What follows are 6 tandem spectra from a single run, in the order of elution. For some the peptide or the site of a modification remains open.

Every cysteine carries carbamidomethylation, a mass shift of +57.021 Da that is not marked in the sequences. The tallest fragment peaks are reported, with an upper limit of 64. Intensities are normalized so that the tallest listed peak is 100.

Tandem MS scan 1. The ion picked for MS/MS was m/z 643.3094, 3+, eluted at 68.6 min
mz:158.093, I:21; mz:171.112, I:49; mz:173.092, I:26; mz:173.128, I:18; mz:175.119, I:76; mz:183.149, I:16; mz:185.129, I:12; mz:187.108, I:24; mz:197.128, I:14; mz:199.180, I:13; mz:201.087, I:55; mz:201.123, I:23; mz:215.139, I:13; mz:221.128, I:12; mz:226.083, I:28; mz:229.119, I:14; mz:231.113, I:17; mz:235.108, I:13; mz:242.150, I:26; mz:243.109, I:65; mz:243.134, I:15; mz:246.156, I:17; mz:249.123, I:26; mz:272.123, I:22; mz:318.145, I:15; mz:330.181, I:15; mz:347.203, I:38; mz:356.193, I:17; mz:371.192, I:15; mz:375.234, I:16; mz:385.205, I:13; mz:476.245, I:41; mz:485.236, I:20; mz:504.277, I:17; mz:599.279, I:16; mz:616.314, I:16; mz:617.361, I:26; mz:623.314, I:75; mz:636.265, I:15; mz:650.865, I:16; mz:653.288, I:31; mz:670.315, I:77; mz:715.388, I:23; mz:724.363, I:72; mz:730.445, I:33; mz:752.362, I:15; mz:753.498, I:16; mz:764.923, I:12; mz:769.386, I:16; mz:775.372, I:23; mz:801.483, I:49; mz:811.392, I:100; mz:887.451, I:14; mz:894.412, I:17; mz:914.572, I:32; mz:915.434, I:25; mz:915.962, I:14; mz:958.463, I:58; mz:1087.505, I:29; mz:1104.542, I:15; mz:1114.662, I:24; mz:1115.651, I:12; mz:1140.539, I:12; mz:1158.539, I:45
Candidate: NQLENAVAEFSTFETAR with an M+1 precursor
Estimated confidence: 99%
Marked peaks: 158.093 = y1-NH3, 171.112 = AV internal, 173.092 = TA internal, 175.119 = y1, 201.087 = AE internal, 215.139 = LE-CO internal, 221.128 = TF-CO internal, 226.083 = b2-NH3, 231.113 = TF-H2O internal, 235.108 = FS internal, 242.150 = QL internal, 243.109 = b2, 243.134 = LE internal, 246.156 = y2, 249.123 = TF internal, 330.181 = y3-NH3, 347.203 = y3, 356.193 = b3, 371.192 = QLE internal, 476.245 = y4, 485.236 = b4, 599.279 = b5, 623.314 = y5, 653.288 = b6-NH3, 670.315 = b6, 724.363 = y6, 752.362 = b7-NH3, 769.386 = b7, 811.392 = y7, 958.463 = y8, 1087.505 = y9, 1140.539 = y10-H2O, 1158.539 = y10

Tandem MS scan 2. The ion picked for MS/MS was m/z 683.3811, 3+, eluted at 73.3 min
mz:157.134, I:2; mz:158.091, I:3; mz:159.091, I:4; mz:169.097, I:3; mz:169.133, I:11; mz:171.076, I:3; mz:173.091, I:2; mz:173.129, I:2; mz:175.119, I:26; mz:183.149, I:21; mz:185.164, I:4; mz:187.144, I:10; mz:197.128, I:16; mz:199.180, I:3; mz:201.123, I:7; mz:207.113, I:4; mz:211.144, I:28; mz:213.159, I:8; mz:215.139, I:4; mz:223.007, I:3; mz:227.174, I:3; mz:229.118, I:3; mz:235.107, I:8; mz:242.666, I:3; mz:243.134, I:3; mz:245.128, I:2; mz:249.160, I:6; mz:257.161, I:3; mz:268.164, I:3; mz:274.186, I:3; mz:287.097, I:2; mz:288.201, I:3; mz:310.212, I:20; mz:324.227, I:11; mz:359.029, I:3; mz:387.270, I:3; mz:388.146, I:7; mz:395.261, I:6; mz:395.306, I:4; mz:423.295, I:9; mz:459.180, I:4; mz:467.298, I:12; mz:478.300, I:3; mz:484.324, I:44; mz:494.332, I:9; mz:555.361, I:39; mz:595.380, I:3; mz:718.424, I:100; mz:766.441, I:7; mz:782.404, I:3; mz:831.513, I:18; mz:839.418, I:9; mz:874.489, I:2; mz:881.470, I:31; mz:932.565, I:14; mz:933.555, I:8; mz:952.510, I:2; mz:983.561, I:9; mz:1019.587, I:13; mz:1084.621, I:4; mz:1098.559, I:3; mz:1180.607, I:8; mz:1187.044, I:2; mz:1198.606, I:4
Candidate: VPIIATGNDFSTLYAPLVR with an M+1 precursor
Estimated confidence: 99%
Marked peaks: 158.091 = y1-NH3, 169.097 = AP internal, 169.133 = a2, 173.091 = AT internal, 175.119 = y1, 183.149 = PI-CO internal, 185.164 = LV-CO internal, 187.144 = TL-CO internal, 197.128 = b2, 199.180 = II-CO internal, 207.113 = FS-CO internal, 211.144 = PI internal, 213.159 = LV internal, 215.139 = TL internal, 227.174 = II internal, 235.107 = FS internal, 242.666 = y4++, 257.161 = y2-NH3, 274.186 = y2, 287.097 = GND internal, 310.212 = b3, 324.227 = PII internal, 387.270 = y3, 388.146 = TGND internal, 423.295 = b4, 467.298 = y4-NH3, 484.324 = y4, 494.332 = b5, 555.361 = y5, 595.380 = b6, 718.424 = y6, 766.441 = b8, 831.513 = y7, 881.470 = b9, 1019.587 = y9, 1198.606 = b12-H2O

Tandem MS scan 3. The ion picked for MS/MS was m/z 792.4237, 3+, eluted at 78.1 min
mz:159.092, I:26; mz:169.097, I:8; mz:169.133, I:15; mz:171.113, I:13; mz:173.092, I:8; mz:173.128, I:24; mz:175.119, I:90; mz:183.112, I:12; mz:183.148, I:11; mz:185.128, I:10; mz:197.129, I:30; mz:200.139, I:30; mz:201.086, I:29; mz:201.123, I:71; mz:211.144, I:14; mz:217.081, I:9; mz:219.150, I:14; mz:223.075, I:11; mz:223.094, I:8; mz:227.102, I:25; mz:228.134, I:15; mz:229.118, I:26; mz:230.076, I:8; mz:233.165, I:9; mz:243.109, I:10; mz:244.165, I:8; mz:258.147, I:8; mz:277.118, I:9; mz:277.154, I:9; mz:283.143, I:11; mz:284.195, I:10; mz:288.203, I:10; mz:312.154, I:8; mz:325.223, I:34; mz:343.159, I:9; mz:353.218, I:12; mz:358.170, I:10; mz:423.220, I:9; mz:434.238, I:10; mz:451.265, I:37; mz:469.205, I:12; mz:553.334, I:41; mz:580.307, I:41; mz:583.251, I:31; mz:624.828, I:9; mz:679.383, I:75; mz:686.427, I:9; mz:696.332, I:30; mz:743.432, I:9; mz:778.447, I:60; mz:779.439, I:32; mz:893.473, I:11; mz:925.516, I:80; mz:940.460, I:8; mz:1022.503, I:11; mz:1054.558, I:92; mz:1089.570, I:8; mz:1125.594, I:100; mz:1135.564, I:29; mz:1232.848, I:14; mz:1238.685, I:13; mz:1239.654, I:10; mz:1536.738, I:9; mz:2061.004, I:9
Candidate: DLKPVPEGGQNLAEFVVEYIR with an M+2 precursor
Estimated confidence: 99%
Marked peaks: 169.133 = PV-CO internal, 173.092 = AE-CO internal, 175.119 = y1, 185.128 = LA internal, 197.129 = PV internal, 200.139 = NL-CO internal, 201.086 = AE internal, 201.123 = a2, 227.102 = PE internal, 228.134 = NL internal, 229.118 = b2, 243.109 = QN internal, 277.118 = EF internal, 277.154 = YI internal, 288.203 = y2, 325.223 = KPV internal, 434.238 = y3-NH3, 451.265 = y3, 469.205 = PEGGQ internal, 553.334 = b5, 580.307 = y4, 583.251 = PEGGQN internal, 624.828 = b12++, 679.383 = y5, 778.447 = y6, 779.439 = b7, 893.473 = b9, 925.516 = y7, 1054.558 = y8, 1125.594 = y9, 1135.564 = b11, 1238.685 = y10

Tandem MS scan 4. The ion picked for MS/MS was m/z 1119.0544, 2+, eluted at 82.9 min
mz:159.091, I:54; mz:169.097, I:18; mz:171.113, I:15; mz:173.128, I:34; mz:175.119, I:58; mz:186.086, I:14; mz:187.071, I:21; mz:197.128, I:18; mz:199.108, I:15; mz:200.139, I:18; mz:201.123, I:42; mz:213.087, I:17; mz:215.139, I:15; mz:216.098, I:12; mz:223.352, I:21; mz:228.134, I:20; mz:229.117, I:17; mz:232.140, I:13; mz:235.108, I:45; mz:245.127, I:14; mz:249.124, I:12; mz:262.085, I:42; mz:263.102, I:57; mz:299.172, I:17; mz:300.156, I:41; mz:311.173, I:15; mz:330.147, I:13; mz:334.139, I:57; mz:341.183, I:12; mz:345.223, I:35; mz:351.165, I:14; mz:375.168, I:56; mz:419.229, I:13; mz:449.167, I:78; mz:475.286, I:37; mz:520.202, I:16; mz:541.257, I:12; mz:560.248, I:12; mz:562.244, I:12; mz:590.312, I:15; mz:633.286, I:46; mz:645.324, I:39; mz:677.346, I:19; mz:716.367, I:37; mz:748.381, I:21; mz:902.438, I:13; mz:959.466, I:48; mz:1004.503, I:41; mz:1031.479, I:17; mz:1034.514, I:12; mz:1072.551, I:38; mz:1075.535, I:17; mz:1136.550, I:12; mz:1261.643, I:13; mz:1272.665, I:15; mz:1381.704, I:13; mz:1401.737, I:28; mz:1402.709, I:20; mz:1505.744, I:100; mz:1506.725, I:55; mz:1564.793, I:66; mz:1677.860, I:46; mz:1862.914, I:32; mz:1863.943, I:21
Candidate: M[Oxidation]NIGQIYETVLGWAGQN[Deamidated]LGR
Estimated confidence: 90%
Next best: M[Oxidation]NIGQIYETVLGWAGQ[Deamidated]NLGR [10%]
Marked peaks (best match): 159.091 = Imm-W, 175.119 = y1, 232.140 = y2, 262.085 = b2, 299.172 = IGQ internal, 311.173 = b3-CH4SO, 345.223 = y3, 375.168 = b3, 560.248 = b5, 645.324 = y6, 716.367 = y7, 902.438 = y8, 959.466 = y9, 1072.551 = y10, 1272.665 = y12, 1677.860 = y15

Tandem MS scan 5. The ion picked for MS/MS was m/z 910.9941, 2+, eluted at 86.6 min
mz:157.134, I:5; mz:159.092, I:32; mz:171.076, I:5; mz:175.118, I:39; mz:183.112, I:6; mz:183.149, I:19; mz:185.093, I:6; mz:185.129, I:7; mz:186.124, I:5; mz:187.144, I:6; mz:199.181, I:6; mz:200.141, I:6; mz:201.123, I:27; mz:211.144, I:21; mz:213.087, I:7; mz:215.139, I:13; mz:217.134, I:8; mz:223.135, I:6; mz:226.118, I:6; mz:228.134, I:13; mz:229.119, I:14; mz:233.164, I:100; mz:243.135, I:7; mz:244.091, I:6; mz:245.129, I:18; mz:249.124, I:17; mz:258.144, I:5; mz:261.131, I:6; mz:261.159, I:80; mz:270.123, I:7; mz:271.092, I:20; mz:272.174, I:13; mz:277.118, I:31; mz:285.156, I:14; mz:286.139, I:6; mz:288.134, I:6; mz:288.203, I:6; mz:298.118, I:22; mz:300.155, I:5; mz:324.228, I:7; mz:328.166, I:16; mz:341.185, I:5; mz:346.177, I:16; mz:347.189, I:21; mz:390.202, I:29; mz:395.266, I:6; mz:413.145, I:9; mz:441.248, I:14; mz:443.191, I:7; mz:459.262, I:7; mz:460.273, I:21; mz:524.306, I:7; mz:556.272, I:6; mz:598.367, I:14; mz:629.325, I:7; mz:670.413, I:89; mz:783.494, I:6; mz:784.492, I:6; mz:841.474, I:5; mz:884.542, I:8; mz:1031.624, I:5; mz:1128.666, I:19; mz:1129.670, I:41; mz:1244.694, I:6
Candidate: LFEWDPFTLPIIAEK with an M+2 precursor
Estimated confidence: 99%
Marked peaks: 157.134 = IA-CO internal, 159.092 = Imm-W, 183.149 = LP-CO internal, 185.093 = DP-CO internal, 185.129 = IA internal, 187.144 = TL-CO internal, 211.144 = LP internal, 213.087 = DP internal, 215.139 = TL internal, 217.134 = PF-CO internal, 233.164 = a2, 245.129 = PF internal, 249.124 = FT internal, 258.144 = y2-H2O, 261.159 = b2, 277.118 = FE internal, 324.228 = LPI internal, 328.166 = PFT-H2O internal, 346.177 = PFT internal, 347.189 = y3, 390.202 = b3, 395.266 = PIIA internal, 459.262 = PFTL internal, 460.273 = y4, 524.306 = PIIAE internal, 670.413 = y6, 783.494 = y7, 784.492 = y7 isotope, 884.542 = y8, 1031.624 = y9, 1128.666 = y10, 1129.670 = y10 isotope

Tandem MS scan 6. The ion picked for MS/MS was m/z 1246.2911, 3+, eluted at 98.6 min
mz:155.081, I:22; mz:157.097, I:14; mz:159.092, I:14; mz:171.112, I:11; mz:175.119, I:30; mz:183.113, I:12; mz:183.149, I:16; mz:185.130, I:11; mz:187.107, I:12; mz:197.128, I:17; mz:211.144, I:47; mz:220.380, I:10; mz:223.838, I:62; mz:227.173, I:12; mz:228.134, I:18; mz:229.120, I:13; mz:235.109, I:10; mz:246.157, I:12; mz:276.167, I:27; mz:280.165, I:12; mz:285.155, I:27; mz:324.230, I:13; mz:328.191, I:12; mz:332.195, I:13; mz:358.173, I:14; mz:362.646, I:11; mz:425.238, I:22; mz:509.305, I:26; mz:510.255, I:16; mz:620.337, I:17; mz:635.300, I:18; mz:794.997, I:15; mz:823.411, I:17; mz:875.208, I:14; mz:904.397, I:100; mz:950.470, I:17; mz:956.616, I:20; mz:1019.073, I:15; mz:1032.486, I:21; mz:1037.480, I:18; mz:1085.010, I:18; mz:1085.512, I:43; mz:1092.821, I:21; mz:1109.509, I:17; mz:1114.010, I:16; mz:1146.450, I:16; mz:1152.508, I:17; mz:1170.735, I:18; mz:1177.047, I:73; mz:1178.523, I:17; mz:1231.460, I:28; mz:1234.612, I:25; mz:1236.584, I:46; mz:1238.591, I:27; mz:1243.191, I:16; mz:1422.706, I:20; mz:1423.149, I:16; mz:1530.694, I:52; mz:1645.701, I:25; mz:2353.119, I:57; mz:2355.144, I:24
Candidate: GVQPLLN[Deamidated]AVVDYLPSPLDVVDYMGFKPGDETETR with an M+1 precursor
Estimated confidence: 50%
Next best: GVQPLLNAVVDYLPSPLDVVDYMGFKPGDETETR with an M+2 precursor [40%]
Marked peaks (best match): 157.097 = b2, 175.119 = y1, 276.167 = y2, 285.155 = b3, 324.230 = PLL internal, 425.238 = PLDV internal, 510.255 = PSPLD internal, 635.300 = y5, 904.397 = y8, 1032.486 = y9, 1085.010 = y19++, 1085.512 = y19++ isotope, 1177.047 = y21++, 1236.584 = y11, 1530.694 = y13, 1645.701 = y14, 2353.119 = y21

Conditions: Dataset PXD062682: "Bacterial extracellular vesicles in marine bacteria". Survey of bacterial extracellular vesicles (BEVs) in surface waters along a South Pacific Ocean transect, comparing BEV protein cargo with the cellular metaproteome across oceanic provinces (upwelling, transition, gyre, western region). The sample: organism: marine metagenome; setting: surface seawater, about 6 m depth, South Pacific Ocean. The proteins underwent trypsin digestion. Instrument: Q Exactive HF; fragmentation: HCD.